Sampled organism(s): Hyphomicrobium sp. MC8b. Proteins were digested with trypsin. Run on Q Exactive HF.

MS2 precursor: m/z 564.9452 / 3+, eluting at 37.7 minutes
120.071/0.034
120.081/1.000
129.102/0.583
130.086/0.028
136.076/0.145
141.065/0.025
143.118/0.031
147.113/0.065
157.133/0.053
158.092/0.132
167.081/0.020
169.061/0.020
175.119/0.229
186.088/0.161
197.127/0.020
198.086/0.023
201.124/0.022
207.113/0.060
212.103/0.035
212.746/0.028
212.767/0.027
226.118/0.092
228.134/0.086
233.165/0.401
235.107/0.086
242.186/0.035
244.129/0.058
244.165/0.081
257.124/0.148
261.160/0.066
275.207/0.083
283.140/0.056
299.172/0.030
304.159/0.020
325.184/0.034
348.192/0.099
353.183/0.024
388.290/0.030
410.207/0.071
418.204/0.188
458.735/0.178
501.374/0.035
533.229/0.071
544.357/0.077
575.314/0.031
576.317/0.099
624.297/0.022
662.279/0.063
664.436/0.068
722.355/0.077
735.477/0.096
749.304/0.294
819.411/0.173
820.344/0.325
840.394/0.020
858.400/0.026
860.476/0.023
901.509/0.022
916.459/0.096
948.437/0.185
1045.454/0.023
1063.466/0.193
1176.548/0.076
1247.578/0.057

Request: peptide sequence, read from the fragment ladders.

The precursor at m/z 564.9452, charge 3+, has a neutral mass of 1691.814 Da.

y series (read from the C-terminus; start 19.018, water plus a proton):
y1 175.119: +156.101 = R
y2 304.159: +129.040 = E
y3 418.204: +114.045 = N
y4 533.229: +115.025 = D
y5 662.279: +129.050 = E
y6 749.304: +87.025 = S
y7 820.344: +71.040 = A
y8 948.437: +128.093 = K
y9 1063.466: +115.029 = D
y10 1176.548: +113.082 = L/I
y11 1247.578: +71.030 = A
From the final y ion to the full peptide (MH+): 445.24 = an unresolved gap

The steps fix [gap 445.24]ALDKASEDNER, where a mass stands for residues that they leave open. Read L as L or I.

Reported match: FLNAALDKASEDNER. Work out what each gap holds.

Gap 445.24 -> FLNA (445.233)
Whole peptide: calculated 1691.811 Da, measured 1691.814.

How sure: 99%
Peak assignments:
120.08: immonium F
158.09: y1-NH3+
175.12: y1+
186.09: NA internal
228.13: LN internal
233.17: a2+
244.13: DK internal
257.12: NAA internal
261.16: b2+
299.17: LNA internal
304.16: y2+
418.20: y3+
533.23: y4+
624.30: y11++
662.28: y5+
749.30: y6+
820.34: y7+
948.44: y8+
1045.45: y9-H2O+
1063.47: y9+
1176.55: y10+
1247.58: y11+